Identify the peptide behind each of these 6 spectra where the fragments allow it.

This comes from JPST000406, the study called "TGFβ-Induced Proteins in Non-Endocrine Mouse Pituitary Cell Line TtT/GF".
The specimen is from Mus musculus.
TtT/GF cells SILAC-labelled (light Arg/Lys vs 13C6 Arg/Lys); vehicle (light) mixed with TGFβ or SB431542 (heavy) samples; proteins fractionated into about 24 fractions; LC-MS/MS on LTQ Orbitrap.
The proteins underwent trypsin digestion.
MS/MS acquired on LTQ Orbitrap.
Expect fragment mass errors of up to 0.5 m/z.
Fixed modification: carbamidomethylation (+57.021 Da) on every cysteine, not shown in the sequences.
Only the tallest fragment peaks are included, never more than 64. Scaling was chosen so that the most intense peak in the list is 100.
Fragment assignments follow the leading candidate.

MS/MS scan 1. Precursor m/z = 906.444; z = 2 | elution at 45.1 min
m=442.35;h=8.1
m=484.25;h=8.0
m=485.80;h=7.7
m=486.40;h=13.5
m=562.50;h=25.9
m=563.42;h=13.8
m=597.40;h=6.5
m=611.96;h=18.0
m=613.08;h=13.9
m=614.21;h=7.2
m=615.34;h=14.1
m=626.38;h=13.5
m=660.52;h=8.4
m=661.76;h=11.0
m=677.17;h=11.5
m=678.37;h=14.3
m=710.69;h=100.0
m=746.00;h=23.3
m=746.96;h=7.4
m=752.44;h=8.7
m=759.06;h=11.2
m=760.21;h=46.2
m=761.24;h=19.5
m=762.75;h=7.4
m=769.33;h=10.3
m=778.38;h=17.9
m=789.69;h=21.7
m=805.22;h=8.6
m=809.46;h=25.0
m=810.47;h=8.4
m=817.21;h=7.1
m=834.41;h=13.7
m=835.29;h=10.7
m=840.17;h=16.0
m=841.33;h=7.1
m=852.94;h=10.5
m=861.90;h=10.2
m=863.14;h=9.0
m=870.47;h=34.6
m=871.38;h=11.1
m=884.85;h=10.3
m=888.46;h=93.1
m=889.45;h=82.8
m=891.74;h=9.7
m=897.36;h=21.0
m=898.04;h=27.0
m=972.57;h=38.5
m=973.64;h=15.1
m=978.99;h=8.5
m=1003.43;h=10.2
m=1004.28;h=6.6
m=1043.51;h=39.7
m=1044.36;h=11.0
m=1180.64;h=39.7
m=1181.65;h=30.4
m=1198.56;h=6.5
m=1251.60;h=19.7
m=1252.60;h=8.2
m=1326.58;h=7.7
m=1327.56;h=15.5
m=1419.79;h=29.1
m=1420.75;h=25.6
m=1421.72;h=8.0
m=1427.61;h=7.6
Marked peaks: 486.40 y4+, 597.40 y5-H2O+, 615.34 y5+, 626.38 y11++, 710.69 y13++, 746.00 y14++, 752.44 y6+, 769.33 b8+, 789.69 y15++, 809.46 y7+, 810.47 y7+ iso1, 897.36 precursor-H2O++, 972.57 y8+, 973.64 y8+ iso1, 1003.43 b10+, 1004.28 b10+ iso1, 1043.51 y9+, 1044.36 y9+ iso1, 1180.64 y10+, 1181.65 y10+ iso1, 1251.60 y11+, 1252.60 y11+ iso1, 1326.58 b13+, 1419.79 y13+, 1420.75 y13+ iso1, 1427.61 b14+
Peptide call: SFSAPAAHAYGHETPLR
Match confidence: confident
Monoisotopic mass: 1810.8751 Da

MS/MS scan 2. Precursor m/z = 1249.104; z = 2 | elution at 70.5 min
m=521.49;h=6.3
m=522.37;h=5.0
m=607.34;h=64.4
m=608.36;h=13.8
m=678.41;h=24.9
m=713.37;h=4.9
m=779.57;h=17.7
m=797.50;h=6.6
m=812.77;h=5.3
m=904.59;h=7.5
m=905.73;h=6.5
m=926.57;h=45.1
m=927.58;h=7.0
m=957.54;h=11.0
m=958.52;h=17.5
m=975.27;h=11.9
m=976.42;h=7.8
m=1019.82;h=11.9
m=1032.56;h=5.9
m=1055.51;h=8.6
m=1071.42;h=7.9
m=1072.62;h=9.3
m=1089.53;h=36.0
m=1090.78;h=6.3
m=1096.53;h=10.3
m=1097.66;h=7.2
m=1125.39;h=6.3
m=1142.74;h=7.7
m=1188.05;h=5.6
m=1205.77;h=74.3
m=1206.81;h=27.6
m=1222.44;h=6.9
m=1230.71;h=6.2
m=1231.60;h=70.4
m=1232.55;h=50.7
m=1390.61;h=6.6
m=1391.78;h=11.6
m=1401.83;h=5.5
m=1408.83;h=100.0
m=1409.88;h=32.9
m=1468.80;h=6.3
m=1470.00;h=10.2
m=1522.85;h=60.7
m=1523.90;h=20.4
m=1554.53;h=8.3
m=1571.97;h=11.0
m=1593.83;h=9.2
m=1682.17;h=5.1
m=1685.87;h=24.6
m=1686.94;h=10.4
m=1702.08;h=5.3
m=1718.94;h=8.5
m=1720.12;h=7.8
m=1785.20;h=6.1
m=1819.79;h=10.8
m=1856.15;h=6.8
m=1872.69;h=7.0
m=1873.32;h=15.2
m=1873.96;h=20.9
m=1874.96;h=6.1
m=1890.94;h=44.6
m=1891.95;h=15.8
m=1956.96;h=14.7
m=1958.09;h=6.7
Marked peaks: 607.34 y5+, 608.36 y5+ iso1, 678.41 y6+, 713.37 b7+, 779.57 y7+, 926.57 y8+, 927.58 y8+ iso1, 957.54 b9-H2O+, 958.52 b9-NH3+, 975.27 b9+, 976.42 b9+ iso1, 1071.42 b10-H2O+, 1072.62 b10-NH3+, 1089.53 b10+, 1096.53 y10+, 1097.66 y10+ iso1, 1390.61 y13-H2O+, 1391.78 y13-NH3+, 1401.83 b13+, 1408.83 y13+, 1409.88 y13+ iso1, 1522.85 y14+, 1523.90 y14+ iso1, 1571.97 b15+, 1685.87 y15+, 1686.94 y15+ iso1, 1702.08 b16-NH3+, 1718.94 b16+, 1720.12 b16+ iso1, 1819.79 b17+, 1873.96 b18-NH3+, 1874.96 b18-NH3+ iso1, 1890.94 b18+, 1891.95 b18+ iso1, 1956.96 y18+, 1958.09 y18+ iso1
Peptide call: VLVNDGDVYNPNTGIFTAPYDGR
Match confidence: confident
Monoisotopic mass: 2496.1921 Da

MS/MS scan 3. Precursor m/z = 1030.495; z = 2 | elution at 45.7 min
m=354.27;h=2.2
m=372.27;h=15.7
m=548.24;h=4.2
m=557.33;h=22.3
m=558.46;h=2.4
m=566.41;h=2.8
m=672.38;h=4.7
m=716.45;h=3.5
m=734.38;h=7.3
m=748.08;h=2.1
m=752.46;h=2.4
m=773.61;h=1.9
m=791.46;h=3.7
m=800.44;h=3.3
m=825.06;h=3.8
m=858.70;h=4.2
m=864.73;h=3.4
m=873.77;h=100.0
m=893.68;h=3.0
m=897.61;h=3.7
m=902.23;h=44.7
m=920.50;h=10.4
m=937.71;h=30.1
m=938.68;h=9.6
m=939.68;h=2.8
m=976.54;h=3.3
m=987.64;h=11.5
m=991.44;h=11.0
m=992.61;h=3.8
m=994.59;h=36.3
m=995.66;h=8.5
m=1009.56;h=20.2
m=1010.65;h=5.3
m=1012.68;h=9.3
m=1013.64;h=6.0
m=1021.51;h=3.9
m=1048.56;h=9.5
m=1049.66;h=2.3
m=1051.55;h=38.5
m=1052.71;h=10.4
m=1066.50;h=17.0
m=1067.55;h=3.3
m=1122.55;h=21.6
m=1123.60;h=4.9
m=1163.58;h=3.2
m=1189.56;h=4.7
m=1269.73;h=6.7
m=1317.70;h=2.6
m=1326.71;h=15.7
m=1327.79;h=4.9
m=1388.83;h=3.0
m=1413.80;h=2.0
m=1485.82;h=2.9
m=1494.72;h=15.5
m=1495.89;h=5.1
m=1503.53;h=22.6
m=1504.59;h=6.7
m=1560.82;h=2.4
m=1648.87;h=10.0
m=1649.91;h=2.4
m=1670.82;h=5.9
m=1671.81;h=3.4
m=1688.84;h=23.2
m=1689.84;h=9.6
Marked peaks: 354.27 y4-H2O+, 372.27 y4+, 548.24 b7-H2O+, 557.33 y6+, 558.46 y6+ iso1, 566.41 b7+, 672.38 y7+, 716.45 b9-H2O+, 734.38 b9+, 748.08 y17++, 791.46 b10+, 800.44 y9+, 825.06 y19++, 873.77 y20++, 897.61 y10+, 902.23 y21++, 920.50 b11-H2O+, 937.71 y22++, 976.54 y11-H2O+, 991.44 b12-H2O+, 992.61 b12-H2O+ iso1, 994.59 y11+, 995.66 y11+ iso1, 1009.56 b12+, 1010.65 b12+ iso1, 1021.51 precursor-H2O++, 1048.56 b13-H2O+, 1049.66 b13-H2O+ iso1, 1051.55 y12+, 1052.71 y12+ iso1, 1066.50 b13+, 1067.55 b13+ iso1, 1122.55 y13+, 1123.60 y13+ iso1, 1163.58 b14+, 1269.73 y14+, 1317.70 b16+, 1326.71 y15+, 1327.79 y15+ iso1, 1388.83 b17+, 1485.82 b18-H2O+, 1494.72 y17+, 1495.89 y17+ iso1, 1560.82 b19+, 1648.87 y19+, 1649.91 y19+ iso1, 1670.82 b20-H2O+, 1688.84 b20+, 1689.84 b20+ iso1
Peptide call: GEAGPPGPAGFAGPPGADGQPGAK
Match confidence: confident
Monoisotopic mass: 2058.9759 Da

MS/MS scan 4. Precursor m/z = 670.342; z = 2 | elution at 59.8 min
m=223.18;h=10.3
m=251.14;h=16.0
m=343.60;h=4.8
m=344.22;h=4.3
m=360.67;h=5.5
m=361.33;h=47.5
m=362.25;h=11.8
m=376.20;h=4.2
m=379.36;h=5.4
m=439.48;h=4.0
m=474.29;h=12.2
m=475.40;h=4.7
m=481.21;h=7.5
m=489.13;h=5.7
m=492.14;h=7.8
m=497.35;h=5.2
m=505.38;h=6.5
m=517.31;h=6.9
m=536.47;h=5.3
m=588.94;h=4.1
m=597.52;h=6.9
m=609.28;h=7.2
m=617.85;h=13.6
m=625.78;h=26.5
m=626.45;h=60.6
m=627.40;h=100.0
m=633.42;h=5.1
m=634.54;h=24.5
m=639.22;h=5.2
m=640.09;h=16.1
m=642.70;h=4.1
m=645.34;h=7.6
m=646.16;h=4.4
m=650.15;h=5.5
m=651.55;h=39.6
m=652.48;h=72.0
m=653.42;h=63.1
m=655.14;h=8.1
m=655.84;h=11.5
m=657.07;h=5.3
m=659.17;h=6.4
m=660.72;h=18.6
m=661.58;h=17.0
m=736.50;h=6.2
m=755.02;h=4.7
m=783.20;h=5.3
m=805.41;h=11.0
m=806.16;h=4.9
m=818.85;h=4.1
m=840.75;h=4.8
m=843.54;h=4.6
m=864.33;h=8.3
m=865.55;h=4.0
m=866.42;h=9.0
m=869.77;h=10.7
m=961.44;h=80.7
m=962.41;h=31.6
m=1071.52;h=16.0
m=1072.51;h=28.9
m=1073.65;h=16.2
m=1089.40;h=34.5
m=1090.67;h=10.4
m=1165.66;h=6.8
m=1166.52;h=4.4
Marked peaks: 223.18 a2+, 251.14 b2+, 361.33 b3-H2O+, 379.36 b3+, 474.29 y4+, 475.40 y4+ iso1, 481.21 y9++, 505.38 a5+, 736.50 y6+, 864.33 y8+, 866.42 b8+, 961.44 y9+, 962.41 y9+ iso1, 1071.52 y10-H2O+, 1072.51 y10-NH3+, 1073.65 y10-NH3+ iso1, 1089.40 y10+, 1165.66 b11+, 1166.52 b11+ iso1
Peptide call: HIQPGAFDALDR
Match confidence: confident
Monoisotopic mass: 1338.6680 Da

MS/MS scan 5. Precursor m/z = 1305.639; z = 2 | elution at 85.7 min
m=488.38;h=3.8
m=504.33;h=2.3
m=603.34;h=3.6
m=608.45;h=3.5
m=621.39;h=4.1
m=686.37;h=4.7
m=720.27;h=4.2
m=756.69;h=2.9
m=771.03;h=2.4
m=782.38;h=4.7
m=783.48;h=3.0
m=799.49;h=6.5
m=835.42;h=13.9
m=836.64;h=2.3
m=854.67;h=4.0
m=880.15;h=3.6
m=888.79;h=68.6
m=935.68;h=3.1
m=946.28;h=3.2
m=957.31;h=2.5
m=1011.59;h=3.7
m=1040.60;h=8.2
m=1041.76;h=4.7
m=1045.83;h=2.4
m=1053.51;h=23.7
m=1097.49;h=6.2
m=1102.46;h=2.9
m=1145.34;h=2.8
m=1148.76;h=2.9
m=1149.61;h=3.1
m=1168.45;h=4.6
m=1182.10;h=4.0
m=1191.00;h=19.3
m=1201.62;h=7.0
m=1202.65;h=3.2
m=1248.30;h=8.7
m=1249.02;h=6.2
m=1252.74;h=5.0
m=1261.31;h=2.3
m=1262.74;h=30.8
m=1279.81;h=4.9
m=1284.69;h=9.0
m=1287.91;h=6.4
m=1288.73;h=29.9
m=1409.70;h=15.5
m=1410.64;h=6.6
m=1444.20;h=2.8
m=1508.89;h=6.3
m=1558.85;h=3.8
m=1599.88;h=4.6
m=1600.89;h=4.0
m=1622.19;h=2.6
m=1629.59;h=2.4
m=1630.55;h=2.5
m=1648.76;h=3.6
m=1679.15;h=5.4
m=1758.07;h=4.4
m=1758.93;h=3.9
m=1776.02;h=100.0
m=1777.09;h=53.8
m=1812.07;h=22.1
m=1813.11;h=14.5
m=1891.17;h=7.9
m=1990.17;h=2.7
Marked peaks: 603.34 b6-H2O+, 621.39 b6+, 720.27 b7+, 835.42 b8+, 854.67 y8+, 888.79 y17++, 946.28 y18++, 1053.51 y10+, 1102.46 b11+, 1191.00 y23++, 1201.62 b12+, 1202.65 b12+ iso1, 1248.30 y24++, 1279.81 y12-NH3+, 1409.70 y13+, 1410.64 y13+ iso1, 1508.89 y14+, 1758.07 y17-H2O+, 1776.02 y17+, 1777.09 y17+ iso1, 1891.17 y18+, 1990.17 y19+
Peptide call: DDVSGFVDPGLVLQDAQALHEAGEK
Match confidence: confident
Monoisotopic mass: 2609.2609 Da

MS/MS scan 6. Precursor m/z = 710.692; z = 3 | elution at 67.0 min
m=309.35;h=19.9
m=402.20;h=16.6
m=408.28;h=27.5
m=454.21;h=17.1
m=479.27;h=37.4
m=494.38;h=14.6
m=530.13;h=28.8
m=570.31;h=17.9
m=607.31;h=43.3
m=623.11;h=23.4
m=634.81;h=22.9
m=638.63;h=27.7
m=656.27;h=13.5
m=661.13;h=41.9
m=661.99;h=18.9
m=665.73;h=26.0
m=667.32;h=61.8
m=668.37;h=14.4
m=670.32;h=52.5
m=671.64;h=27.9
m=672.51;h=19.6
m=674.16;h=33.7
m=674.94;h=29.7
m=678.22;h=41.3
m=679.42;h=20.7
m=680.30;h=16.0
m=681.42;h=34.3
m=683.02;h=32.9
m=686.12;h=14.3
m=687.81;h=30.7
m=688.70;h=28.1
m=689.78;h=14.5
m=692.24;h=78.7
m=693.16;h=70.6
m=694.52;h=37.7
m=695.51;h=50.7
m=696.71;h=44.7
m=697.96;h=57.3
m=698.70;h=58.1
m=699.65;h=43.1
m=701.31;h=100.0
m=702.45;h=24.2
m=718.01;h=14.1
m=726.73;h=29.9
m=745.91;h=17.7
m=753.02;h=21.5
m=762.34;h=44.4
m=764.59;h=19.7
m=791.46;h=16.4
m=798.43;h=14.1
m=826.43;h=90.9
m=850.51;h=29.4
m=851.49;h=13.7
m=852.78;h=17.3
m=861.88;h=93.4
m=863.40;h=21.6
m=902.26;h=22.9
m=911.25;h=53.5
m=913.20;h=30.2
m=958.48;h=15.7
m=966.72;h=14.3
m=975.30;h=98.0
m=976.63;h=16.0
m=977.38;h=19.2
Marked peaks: no assignments
Peptide call: unknown